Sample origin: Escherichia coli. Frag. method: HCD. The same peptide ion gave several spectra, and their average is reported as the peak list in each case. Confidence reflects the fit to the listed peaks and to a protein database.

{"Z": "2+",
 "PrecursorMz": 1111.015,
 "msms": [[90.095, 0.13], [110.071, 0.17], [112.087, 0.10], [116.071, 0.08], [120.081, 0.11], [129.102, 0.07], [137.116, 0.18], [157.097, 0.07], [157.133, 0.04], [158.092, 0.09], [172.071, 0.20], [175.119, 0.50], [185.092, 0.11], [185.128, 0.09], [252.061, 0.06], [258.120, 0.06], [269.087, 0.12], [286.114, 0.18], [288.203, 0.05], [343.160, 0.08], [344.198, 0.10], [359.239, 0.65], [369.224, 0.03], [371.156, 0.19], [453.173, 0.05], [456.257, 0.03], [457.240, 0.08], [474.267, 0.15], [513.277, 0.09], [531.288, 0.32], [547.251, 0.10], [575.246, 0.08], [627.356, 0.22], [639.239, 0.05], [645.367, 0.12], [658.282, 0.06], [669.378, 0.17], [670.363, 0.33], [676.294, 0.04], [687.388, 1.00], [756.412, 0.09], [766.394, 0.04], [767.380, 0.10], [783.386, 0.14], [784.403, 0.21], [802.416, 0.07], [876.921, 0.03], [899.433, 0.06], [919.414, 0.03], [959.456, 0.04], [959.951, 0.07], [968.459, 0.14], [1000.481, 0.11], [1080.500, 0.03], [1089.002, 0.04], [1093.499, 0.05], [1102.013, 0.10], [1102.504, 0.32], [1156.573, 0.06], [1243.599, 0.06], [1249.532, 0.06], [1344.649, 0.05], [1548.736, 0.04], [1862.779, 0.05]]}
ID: NGNPSGEGFTSGVTNN[Deamidated]GRDALR 0.90
Formula: C89H141N31O36
Intensity explained: 73%
Source protein: Outer membrane porin C (ompC, P06996)
Location: 174-195
Stretches of unproven order: N1-G2, P4-E7, G8-N15, G17-R18
Assignments: imm R-NH3 = 112.087, imm F = 120.081, internal GV-CO = 129.102, internal GV = 157.097, internal AL-CO = 157.133, y1-NH3 = 158.092, b2 = 172.071, y1 = 175.119, internal PS = 185.092, internal AL = 185.128, a3 = 258.120, b3-NH3 = 269.087, b3 = 286.114, y2 = 288.203, y3 = 359.239, internal PSGE = 371.156, b5-NH3 = 453.173, y4-H2O = 456.257, y4-NH3 = 457.240, y4 = 474.267, internal PSGEGF = 575.246, b7-NH3 = 639.239, y6-H2O = 669.378, y6-NH3 = 670.363, y6 = 687.388, y15²⁺ = 783.386, y7-H2O = 784.403, y7 = 802.416, y8-NH3 = 899.433, y19-H2O²⁺ = 959.456, y19-NH3²⁺ = 959.951, y19²⁺ = 968.459, y9-NH3 = 1000.481, prec-H2O²⁺ = 1102.013, prec-NH3²⁺ = 1102.504, y11-NH3 = 1156.573, y12-NH3 = 1243.599, y13-NH3 = 1344.649, y15-NH3 = 1548.736, b19 = 1862.779